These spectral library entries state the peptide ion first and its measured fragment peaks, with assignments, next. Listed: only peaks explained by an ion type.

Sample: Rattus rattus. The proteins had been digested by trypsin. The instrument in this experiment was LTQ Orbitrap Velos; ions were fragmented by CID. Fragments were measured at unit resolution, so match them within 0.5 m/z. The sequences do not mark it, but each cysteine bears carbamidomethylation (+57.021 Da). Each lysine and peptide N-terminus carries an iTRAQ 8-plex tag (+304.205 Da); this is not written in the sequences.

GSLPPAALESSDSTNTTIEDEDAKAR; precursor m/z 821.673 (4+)
544.31 28 b(3)-H2O
562.35 86 b(3)
776.86 24 y(11) 2+
827.36 19 b(6)
884.36 51 y(13) 2+
907.96 16 b(16)-H2O 2+
928.22 23 y(14) 2+
985.70 91 y(15) 2+
1028.89 90 y(16) 2+
1072.34 100 y(17) 2+
1137.16 37 y(18) 2+
Confidence in the match: 99%

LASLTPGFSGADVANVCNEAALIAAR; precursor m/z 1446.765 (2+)
418.28 35 b(1)
430.33 7 y(4)
489.33 36 b(2)
548.39 8 a(3)
558.41 19 b(3)-H2O
576.36 28 b(3)
661.56 10 a(4)
671.46 38 b(4)-H2O
672.56 10 b(4)-H2O isotope
685.53 12 y(7)
689.58 35 b(4)
690.56 11 b(4) isotope
762.64 8 a(5)
772.53 49 b(5)-H2O
773.52 14 b(5)-H2O isotope
790.56 88 b(5)
791.60 19 b(5) isotope
928.67 7 y(9)
1063.78 9 a(8)
1088.63 43 y(10)
1089.63 18 y(10) isotope
1091.72 13 b(8)
1178.66 7 b(9)
1179.74 6 b(9) isotope
1187.71 13 y(11)
1188.64 7 y(11) isotope
1301.68 38 y(12)
1302.61 19 y(12) isotope
1306.69 18 b(11)
1307.79 7 b(11) isotope
1372.71 41 y(13)
1373.72 17 y(13) isotope
1403.77 8 b(12)-H2O
1421.84 8 b(12)
1471.77 100 y(14)
1472.77 72 y(14) isotope
1520.92 9 b(13)
1521.79 6 b(13) isotope
1586.75 28 y(15)
1587.80 27 y(15) isotope
1591.76 11 b(14)
1592.90 11 b(14) isotope
1657.81 15 y(16)
1705.94 11 b(15)
1714.91 28 y(17)
1715.86 33 y(17) isotope
1786.98 6 b(16)-H2O
1801.98 49 y(18)
1802.99 42 y(18) isotope
1805.00 16 b(16)
1806.00 16 b(16) isotope
Confidence in the match: 99%

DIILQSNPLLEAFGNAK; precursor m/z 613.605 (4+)
323.98 11 b(3) 2+
380.42 21 b(4) 2+
451.40 79 y(1)
452.38 14 y(1) isotope
488.01 18 b(6) 2+
522.37 26 y(2)
533.36 37 b(2)
534.34 5 b(2) isotope
636.45 18 y(3)
641.10 6 b(9)-H2O 2+
646.48 100 b(3)
647.52 25 b(3) isotope
676.49 23 y(4)-NH3
677.51 6 y(4)-NH3 isotope
682.68 40 y(10) 2+
693.46 23 y(4)
694.49 9 y(4) isotope
706.73 10 b(10) 2+
739.63 16 y(11) 2+
759.60 22 b(4)
760.63 5 b(4) isotope
762.25 10 b(11)-H2O 2+
770.96 10 b(11) 2+
783.23 32 y(12) 2+
806.82 17 b(12) 2+
840.57 7 y(5)
847.24 55 y(13) 2+
887.65 7 b(5)
903.95 22 y(14) 2+
1088.67 7 b(7)
Confidence in the match: 99%

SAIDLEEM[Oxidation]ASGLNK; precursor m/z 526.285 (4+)
283.32 38 y(2) 2+
339.69 7 y(3) 2+
368.40 11 y(4) 2+
392.32 8 b(1)
411.89 21 y(5) 2+
447.49 19 y(6) 2+
451.39 80 y(1)
452.37 12 y(1) isotope
463.32 57 b(2)
464.33 10 b(2) isotope
565.38 100 y(2)
566.45 17 y(2) isotope
576.45 64 b(3)
577.40 14 b(3) isotope
585.34 39 y(8) 2+
605.46 31 b(8) 2+
632.06 23 b(9)-H2O 2+
641.05 74 b(9) 2+
650.06 55 y(9) 2+
675.53 16 b(10)-H2O 2+
684.51 28 b(10) 2+
691.47 66 b(4)
692.52 17 b(4) isotope
704.13 90 b(11)-H2O 2+
706.64 32 y(10) 2+
712.81 10 b(11) 2+
735.45 15 y(4)
764.18 40 y(11) 2+
769.71 21 b(12) 2+
804.54 25 b(5)
933.58 11 b(6)
Confidence in the match: 99%

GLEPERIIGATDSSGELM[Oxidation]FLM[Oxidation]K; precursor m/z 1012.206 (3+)
362.32 12 b(1)
451.41 25 y(1)
475.30 16 b(2)
598.39 16 y(2)
604.40 36 b(3)
671.14 12 b(10) 2+
711.47 20 y(3)
779.24 100 b(12) 2+
858.61 23 y(4)
959.31 60 b(16) 2+
1015.86 33 b(17) 2+
1089.26 35 b(18) 2+
1162.89 26 b(19) 2+
1184.81 28 a(8)
1212.73 20 b(8)
1213.77 12 b(8) isotope
1219.33 29 b(20) 2+
1252.71 13 b(9)-NH3
1478.66 17 y(10)
1556.82 21 b(12)
1557.87 12 b(12) isotope
Confidence in the match: 99%